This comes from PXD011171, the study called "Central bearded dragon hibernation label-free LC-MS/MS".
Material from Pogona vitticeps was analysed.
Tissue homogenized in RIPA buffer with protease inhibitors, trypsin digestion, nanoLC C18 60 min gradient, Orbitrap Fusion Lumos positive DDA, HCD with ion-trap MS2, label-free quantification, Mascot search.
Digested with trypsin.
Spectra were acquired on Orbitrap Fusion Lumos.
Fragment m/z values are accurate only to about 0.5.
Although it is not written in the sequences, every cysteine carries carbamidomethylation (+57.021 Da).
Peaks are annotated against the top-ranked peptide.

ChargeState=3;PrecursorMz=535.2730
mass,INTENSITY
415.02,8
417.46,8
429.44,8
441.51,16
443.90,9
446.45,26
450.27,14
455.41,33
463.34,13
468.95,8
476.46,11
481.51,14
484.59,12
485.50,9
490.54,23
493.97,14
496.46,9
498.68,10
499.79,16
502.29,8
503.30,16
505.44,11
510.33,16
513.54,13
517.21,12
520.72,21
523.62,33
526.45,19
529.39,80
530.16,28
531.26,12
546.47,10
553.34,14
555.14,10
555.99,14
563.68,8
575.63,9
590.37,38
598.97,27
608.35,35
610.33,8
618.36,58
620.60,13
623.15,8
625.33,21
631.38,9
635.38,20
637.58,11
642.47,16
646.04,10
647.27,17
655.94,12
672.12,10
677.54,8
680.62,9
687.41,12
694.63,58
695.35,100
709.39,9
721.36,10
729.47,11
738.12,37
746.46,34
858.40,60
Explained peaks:
- 450.27: y(4)+
- 608.35: y(6)+
- 695.35: y(7)+
- 858.40: y(8)+
- 493.97: y(9)++
- 618.36: b(6)+
- 746.46: b(7)+
- 455.41: b(8)++
- 503.30: y(5)-H2O+
- 590.37: y(6)-H2O+ or a(6)+
- 529.39: p-H2O+++
Call: TRSSSVKYSSASTSR
How sure: probable, 90%
Calculated monoisotopic mass: 1602.7962 Da
Cleavages seen: 5 of 14
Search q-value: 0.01
Taxon: Pogona vitticeps
Order not shown by the fragments: T1-V6, S10-A11, S12-R15